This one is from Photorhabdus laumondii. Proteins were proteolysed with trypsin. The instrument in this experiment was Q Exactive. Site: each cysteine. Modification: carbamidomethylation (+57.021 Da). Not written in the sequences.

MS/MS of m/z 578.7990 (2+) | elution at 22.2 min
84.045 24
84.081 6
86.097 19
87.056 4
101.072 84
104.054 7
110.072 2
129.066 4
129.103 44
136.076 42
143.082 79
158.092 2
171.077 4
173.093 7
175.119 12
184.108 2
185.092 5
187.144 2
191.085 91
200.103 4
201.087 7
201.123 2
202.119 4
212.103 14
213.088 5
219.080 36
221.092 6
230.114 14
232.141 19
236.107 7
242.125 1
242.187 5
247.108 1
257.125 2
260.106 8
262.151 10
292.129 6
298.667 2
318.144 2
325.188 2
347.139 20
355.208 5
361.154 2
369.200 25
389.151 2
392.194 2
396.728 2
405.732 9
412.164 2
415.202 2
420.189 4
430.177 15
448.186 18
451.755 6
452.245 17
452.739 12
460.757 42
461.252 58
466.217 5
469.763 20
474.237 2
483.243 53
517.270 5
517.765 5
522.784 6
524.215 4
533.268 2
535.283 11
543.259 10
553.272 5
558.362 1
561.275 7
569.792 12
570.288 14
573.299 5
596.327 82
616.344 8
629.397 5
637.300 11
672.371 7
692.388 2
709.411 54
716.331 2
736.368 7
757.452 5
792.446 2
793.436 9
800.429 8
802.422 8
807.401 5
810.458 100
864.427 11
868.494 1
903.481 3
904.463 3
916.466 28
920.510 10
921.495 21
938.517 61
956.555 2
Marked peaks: 175.12: y1 +R; 232.14: y2 +G; 369.20: y3 +H; 483.24: y4 +N; 596.33: y5 +L; 298.67: y5 2+; 709.41: y6 +L; 355.21: y6 2+; 810.46: y7 +T; 405.73: y7 2+; 938.52: y8 +Q; 469.76: y8 2+; 535.28: y9 2+ +M; 219.08: b2 +SM; 347.14: b3 +Q; 448.19: b4 +T; 561.28: b5 +L; 158.09: y1-NH3; 466.22: y4-NH3; 692.39: y6-NH3; 792.45: y7-H2O; 793.44: y7-NH3; 396.73: y7-H2O 2+; 920.51: y8-H2O; 921.50: y8-NH3; 460.76: y8-H2O 2+; 461.25: y8-NH3 2+; 430.18: b4-H2O; 543.26: b5-H2O; 191.09: a2; 533.27: a5; 569.79: p-H2O 2+; 570.29: p-NH3 2+; 202.12: int. QT-CO; 212.10: int. QT-H2O; 230.11: int. QT; 260.11: int. MQ; 361.15: int. MQT; 474.24: int. MQTL; 84.05: immonium Q-NH3; 86.10: immonium L/I; 87.06: immonium N; 101.07: immonium Q; 104.05: immonium M; 110.07: immonium H
Match: SMQTLLNHGR
Match confidence: 99%
Formula: C47H81N17O15S | Theoretical neutral mass: 1155.5819 Da | Matched intensity: 69% | Backbone bonds with an ion: 9 of 9 | From protein: fructose-bisphosphate aldolase (fbaB, A0A6L9JLD9) | Taxon: Photorhabdus laumondii | Measured neutral mass: 1155.583 Da | Residues whose order the peaks leave open: none
Further peaks fit a co-eluting peptide: GAYGAVIM[+15.9949]DSR (2+), giving 129.07: b2; 262.15: y2; 292.13: b3; 420.19: b5; 524.22: y4; 637.30: y5; 736.37: y6; 807.40: y7; 864.43: y8